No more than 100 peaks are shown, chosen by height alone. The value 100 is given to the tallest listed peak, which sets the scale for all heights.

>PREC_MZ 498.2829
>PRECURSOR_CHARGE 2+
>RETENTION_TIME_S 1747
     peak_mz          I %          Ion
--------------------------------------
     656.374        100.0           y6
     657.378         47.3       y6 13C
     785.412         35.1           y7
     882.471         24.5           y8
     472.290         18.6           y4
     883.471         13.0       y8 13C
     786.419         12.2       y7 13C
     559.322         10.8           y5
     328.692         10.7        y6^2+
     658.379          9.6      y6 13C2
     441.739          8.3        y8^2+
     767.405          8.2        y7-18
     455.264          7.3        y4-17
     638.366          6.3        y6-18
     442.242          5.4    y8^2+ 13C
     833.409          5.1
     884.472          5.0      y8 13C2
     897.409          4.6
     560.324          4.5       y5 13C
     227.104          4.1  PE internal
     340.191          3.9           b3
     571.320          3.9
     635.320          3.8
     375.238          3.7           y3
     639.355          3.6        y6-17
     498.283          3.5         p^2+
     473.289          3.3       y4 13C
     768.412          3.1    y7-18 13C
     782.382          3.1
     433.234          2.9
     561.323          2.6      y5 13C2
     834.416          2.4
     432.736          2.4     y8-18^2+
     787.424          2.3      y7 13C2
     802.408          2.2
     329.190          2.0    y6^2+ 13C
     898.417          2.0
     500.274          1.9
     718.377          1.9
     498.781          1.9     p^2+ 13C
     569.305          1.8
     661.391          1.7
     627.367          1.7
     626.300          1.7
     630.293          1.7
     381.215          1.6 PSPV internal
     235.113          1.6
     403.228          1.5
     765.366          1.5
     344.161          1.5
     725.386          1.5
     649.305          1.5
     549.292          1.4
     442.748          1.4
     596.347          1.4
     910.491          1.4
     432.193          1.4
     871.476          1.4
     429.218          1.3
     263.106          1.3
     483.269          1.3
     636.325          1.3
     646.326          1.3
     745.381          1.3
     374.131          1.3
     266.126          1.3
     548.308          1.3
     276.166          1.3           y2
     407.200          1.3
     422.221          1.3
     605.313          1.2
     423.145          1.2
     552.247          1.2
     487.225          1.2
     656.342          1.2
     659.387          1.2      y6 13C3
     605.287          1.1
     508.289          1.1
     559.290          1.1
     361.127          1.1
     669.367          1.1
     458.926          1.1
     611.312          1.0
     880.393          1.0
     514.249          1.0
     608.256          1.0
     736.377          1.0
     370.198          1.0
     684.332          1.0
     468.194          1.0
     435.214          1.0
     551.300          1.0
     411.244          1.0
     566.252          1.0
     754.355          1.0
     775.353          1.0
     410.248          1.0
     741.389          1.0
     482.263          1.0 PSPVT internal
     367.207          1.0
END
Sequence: IPEPSPVTR
P(correct): 0.99
Molecular formula: C44H74N12O14
Calculated mass: 994.5447 Da
Mass error: +6.5 ppm
Bonds covered: 7 of 8
Protein: Kinesin-like protein KIF21A (KIF21A, Q7Z4S6)
Species: Homo sapiens
Order not shown by the fragments: T8-R9

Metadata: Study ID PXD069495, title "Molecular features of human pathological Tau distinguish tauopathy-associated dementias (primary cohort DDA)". Organism(s): Homo sapiens. Sample conditions: material: cerebral cortex; clinical group: Alzheimer disease; extract: sarkosyl-insoluble fraction. Enzyme: trypsin. MS instrument: timsTOF Pro.